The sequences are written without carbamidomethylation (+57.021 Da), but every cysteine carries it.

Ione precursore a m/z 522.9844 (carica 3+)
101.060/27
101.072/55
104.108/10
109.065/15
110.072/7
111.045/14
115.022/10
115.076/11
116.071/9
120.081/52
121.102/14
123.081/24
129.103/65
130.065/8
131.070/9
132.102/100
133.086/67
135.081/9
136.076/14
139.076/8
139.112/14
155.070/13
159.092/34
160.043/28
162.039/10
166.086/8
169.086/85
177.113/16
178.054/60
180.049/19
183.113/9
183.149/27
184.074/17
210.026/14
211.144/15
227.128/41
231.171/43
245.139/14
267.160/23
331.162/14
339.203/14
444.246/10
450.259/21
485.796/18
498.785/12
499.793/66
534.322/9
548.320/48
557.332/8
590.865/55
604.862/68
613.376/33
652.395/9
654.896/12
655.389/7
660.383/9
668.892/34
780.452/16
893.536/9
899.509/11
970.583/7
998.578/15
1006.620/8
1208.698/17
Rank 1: KSDLLWRVPIQVL, firm, 99%
Modifications: none
Monoisotopic mass: 1565.9293 Da
Precursor mass error: +1.3 ppm
Bond coverage: 9 of 12
Measured neutral mass: 1565.931 Da
Specificity: one end was not made by the enzyme
Ions assigned: 101.072: immonium Q, 132.102: y1, 159.092: immonium W, 166.086: b3²⁺, 231.171: y2, 331.162: b3, 339.203: int(PIQ), 444.246: b4, 450.259: b7²⁺, 499.793: b8²⁺, 548.320: b9²⁺, 557.332: b5, 604.862: b10²⁺, 660.383: b11-NH3²⁺, 668.892: b11²⁺, 899.509: b7, 970.583: a8, 998.578: b8

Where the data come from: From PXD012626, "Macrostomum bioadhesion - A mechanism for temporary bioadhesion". The origin of the sample is Macrostomum lignano. Sample details: strain: DV1; material: tail tissue; extract: deglycosylated. Digestion protease: Lys-N. Acquired on Q Exactive with HCD.